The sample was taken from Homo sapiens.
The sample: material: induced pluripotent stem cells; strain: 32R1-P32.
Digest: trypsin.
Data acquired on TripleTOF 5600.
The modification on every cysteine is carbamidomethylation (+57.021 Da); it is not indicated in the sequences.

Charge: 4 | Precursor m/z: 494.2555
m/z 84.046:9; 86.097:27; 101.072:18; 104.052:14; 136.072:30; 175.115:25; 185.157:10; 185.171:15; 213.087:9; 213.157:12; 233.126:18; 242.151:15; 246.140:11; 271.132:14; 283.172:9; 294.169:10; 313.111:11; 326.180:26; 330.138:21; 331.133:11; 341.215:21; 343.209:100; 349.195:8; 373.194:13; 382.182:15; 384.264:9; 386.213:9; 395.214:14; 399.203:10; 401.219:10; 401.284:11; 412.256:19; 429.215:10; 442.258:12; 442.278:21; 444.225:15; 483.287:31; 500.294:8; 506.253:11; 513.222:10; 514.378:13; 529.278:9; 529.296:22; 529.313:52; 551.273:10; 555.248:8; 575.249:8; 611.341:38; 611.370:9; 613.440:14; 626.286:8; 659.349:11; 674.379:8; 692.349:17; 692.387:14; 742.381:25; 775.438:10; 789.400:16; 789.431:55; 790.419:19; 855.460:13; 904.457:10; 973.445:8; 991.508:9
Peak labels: [(86.097, "immonium L/I"), (101.072, "immonium Q"), (104.052, "immonium M"), (136.072, "immonium Y"), (175.115, "y1"), (213.087, "int DP"), (213.157, "b2"), (326.180, "y3-17"), (341.215, "b3"), (343.209, "y3"), (386.213, "y7-18^2"), (395.214, "y7^2"), (412.256, "b4"), (442.278, "y4"), (444.225, "y8-17^2"), (483.287, "b5"), (529.313, "y5"), (551.273, "y10-18^2"), (611.341, "b6"), (742.381, "b7"), (789.431, "y7"), (855.460, "b8"), (904.457, "y8")]
Best match: LVQAAQMLQSDPYSVPAR
Probability correct: 0.99
Alternative assignments: -
Mods: none
Chemical formula: C86H140N24O27S
Precursor error: -5.6 ppm
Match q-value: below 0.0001
Neutral mass: 1972.993 Da